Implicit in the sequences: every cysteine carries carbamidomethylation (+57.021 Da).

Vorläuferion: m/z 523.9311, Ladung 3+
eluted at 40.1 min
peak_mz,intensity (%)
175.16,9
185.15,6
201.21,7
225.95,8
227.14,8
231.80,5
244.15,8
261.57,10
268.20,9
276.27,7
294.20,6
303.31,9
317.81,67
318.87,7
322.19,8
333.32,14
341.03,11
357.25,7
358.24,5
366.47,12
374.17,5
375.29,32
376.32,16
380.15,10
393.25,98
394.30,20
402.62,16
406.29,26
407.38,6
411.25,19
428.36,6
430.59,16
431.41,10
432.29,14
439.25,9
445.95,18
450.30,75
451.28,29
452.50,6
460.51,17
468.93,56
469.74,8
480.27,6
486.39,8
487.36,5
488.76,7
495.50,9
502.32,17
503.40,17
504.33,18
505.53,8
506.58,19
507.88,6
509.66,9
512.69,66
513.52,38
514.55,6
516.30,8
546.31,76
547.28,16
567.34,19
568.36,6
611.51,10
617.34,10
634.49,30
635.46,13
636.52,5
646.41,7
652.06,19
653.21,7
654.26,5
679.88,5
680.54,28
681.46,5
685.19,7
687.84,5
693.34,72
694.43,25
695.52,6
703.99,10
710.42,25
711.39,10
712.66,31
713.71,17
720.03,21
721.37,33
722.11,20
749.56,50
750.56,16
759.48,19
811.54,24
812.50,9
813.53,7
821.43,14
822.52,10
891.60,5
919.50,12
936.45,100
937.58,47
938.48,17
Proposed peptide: [Gln->pyro-Glu]-QRYDFQDLAFRK
ID confidence: very high, 99%
Could also be: -
Elemental formula: C72H104N20O20
Theoretical neutral mass: 1568.7736 Da
Precursor mass error: -1.3 ppm
Intensity explained: 49%
Bond coverage: 8 of 11
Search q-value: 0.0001
Observed mass: 1568.771 Da
Residues the ladder does not order: Q1-R2, Y3-D4, L8-A9
Fragment assignments: b2+ = 268.20 | y2+ = 303.31 | y5++ = 317.81 | y6++ = 375.29 | b6++ = 411.25 | y3-H2O+ = 432.29 | y7++ = 439.25 | y3+ = 450.30 | y3+ isotope = 451.28 | b7++ = 468.93 | y8++ = 512.69 | b8-H2O++ = 516.30 | b4+ = 546.31 | b4+ isotope = 547.28 | y5+ = 634.49 | y5+ isotope = 635.46 | y10++ = 652.06 | b5+ = 693.34 | b5+ isotope = 694.43 | b11++ = 712.66 | y6+ = 749.56 | y6+ isotope = 750.56 | b6+ = 821.43 | b6+ isotope = 822.52 | b7+ = 936.45 | b7+ isotope = 937.58

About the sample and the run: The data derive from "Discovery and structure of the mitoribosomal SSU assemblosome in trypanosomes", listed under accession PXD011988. The sample material stems from Trypanosoma brucei brucei TREU927. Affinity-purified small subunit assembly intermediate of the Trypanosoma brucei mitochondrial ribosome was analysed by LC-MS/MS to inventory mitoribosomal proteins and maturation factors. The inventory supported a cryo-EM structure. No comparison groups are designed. Sample details: strain: TREU927; material: affinity-purified mitoribosomal small subunit assembly intermediate. Proteins were cut into peptides with trypsin. Instrument = LTQ Orbitrap Elite. MS2 resolution: low (0.5 m/z tolerance).